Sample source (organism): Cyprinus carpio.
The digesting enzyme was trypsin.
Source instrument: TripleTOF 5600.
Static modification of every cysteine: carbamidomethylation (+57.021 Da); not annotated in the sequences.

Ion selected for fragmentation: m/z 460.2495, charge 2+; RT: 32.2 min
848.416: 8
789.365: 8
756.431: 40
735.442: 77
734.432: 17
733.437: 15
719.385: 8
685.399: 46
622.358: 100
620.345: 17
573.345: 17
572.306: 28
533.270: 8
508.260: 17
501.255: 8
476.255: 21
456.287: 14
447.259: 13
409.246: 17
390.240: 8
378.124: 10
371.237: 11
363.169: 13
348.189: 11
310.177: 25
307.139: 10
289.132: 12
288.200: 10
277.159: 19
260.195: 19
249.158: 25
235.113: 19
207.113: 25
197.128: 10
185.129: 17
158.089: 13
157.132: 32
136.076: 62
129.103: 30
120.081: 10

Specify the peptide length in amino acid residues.
7 residues long.

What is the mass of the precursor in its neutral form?
918.484 Da, from (m/z − 1.00728) × 2.

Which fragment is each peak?
y2 310.177, y3 409.246, y4 572.306, y5 685.399, y6 756.431, b3 348.189, y1-H2O 129.103, a2 207.113, AIYV internal 447.259, imm. Y 136.076

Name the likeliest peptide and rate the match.
- YAIYVYK - 85%
- YALYVYK - 10%

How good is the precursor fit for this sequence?
Compared with the calculated m/z (460.2498), the error amounts to -0.7 ppm.